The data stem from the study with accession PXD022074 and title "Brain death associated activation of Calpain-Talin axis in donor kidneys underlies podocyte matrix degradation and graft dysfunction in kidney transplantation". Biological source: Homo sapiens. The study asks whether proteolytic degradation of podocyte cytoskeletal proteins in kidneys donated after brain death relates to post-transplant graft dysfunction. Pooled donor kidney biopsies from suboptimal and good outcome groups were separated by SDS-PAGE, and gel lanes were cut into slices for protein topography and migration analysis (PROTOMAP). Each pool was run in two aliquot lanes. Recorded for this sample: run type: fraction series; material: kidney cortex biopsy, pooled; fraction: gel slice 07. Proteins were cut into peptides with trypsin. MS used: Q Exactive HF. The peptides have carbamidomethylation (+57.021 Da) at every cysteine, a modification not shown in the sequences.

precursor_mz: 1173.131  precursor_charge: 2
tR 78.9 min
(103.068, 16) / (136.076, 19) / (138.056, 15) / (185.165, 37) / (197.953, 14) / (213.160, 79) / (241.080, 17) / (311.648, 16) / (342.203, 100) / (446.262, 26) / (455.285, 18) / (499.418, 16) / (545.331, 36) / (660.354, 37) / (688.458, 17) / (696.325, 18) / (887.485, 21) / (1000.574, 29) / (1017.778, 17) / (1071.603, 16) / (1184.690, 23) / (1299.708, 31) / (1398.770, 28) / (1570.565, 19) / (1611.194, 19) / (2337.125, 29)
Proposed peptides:
1. VLELYEEAVDLALQVDVDLAK	99%
Modified residues: none; Chemical formula: C106H173N23O36; Backbone bonds with an ion: 12 of 20; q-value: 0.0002; Protein's organism: Homo sapiens; Neutral mass: 2344.247 Da; Order taken from the database: V1-L2, Y5-A8, Q14-V15, D18-K21
Peaks accounted for:
(103.068, 16) none / (136.076, 19) imm(Y) / (138.056, 15) none / (185.165, 37) a2 / (197.953, 14) none / (213.160, 79) b2 / (241.080, 17) none / (311.648, 16) none / (342.203, 100) b3 / (446.262, 26) y4 / (455.285, 18) b4 / (499.418, 16) none / (545.331, 36) y5 / (660.354, 37) y6 / (688.458, 17) none / (696.325, 18) none / (887.485, 21) y8 / (1000.574, 29) y9 / (1017.778, 17) none / (1071.603, 16) y10 / (1184.690, 23) y11 / (1299.708, 31) y12 / (1398.770, 28) y13 / (1570.565, 19) none / (1611.194, 19) none / (2337.125, 29) none